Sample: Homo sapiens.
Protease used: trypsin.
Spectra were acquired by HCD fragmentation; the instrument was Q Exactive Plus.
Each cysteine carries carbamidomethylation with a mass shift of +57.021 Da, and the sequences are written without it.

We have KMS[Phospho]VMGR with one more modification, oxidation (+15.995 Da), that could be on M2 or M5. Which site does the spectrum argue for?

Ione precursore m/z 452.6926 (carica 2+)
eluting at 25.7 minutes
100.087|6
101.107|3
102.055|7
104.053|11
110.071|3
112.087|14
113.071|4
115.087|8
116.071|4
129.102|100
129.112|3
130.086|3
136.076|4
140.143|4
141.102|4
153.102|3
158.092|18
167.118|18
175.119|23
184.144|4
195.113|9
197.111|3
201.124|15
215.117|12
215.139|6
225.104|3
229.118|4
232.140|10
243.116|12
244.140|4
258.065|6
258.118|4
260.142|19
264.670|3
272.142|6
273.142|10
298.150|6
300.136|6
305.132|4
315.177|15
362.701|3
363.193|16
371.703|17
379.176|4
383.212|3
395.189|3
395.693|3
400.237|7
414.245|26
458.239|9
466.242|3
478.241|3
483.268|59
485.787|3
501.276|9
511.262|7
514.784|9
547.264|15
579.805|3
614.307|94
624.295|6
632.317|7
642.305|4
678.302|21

The observation of b2 at 260.142, y3 at 379.176 and y4 at 478.241 is consistent with M5 and inconsistent with M2. It is on M5, making the peptide KMS[Phospho]VM[Oxidation]GR.

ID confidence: high
Fragment assignments: {"101.11": "a1", "104.05": "M immonium", "112.09": "R-NH3 immonium", "129.11": "R immonium", "158.09": "y1-NH3", "175.12": "y1", "215.12": "y2-NH3", "232.14": "y2", "243.12": "b2-NH3", "260.14": "b2", "315.18": "y3-CH4SO", "379.18": "y3", "414.25": "y4-CH4SO", "478.24": "y4", "547.26": "y5-H3PO4", "678.30": "y6-H3PO4"}